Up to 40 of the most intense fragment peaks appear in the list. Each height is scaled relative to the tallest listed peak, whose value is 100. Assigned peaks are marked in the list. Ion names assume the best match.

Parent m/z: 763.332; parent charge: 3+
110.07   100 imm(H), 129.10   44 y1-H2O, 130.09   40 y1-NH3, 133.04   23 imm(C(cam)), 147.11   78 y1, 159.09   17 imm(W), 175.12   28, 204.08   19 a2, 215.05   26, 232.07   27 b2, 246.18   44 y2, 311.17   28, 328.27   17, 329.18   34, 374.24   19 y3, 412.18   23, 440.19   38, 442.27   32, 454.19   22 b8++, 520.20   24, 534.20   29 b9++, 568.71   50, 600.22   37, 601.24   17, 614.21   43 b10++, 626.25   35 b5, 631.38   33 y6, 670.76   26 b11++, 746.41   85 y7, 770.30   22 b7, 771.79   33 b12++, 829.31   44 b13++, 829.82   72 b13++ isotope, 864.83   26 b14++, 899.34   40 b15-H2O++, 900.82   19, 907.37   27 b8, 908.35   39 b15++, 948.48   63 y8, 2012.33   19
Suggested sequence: AC(cam)AHWSGHC(cam)C(cam)LW(ox)DASVQVK
Estimated probability: 0.90
PTMs: carbamidomethylation on C2, carbamidomethylation on C9, carbamidomethylation on C10 and oxidation on W12 | Elemental formula: C97H142N30O29S3 | Explained intensity: 73% | Source protein: Uromodulin (UMOD, P07911) | Measured neutral mass: 2286.974 Da | Residues whose order the peaks leave open: A1-C2, A3-W5, S6-G7

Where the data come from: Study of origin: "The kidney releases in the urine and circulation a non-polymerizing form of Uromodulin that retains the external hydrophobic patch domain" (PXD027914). Material from Homo sapiens was analysed. Experimental condition: material: urine; method: Orbitrap Exploris 480, FAIMS 3 compensation voltages, 180 min gradient. The protein sample was treated with trypsin for digestion. Method used for fragmentation: HCD.